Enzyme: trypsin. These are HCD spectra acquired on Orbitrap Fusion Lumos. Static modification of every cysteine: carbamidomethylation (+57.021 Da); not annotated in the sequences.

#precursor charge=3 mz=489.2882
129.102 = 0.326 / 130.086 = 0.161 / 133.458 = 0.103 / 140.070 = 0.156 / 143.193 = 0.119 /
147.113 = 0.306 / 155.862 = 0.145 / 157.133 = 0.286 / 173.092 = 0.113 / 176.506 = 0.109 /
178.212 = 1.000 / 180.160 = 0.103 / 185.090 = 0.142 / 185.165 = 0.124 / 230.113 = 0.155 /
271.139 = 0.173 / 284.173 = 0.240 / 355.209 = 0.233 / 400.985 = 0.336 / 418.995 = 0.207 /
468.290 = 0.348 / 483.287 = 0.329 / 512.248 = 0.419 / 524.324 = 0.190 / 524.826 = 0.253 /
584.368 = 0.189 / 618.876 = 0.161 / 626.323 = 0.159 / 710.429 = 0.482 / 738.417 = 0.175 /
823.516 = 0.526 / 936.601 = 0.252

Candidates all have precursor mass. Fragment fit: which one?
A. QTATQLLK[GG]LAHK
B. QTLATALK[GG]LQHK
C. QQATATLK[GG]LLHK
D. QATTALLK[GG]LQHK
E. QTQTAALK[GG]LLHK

Best fit: A
Per candidate, the matched b and y ions number 9 for A, 4 for B, 2 for C, 2 for D and 5 for E.

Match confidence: secure, 99%
Labelled peaks: 823.516 [y6], 710.429 [y5], 512.248 [b5-18], 468.290 [y4], 483.287 [p-18^3], 129.102 [y1-18], 147.113 [y1], 936.601 [y7], 284.173 [y2], 355.209 [y3], 524.324 [y8-17^2], 738.417 [b7-18], 130.086 [y1-17], 618.876 [y10^2], 626.323 [b6-17], 230.113 [b2], 173.092 [TA internal]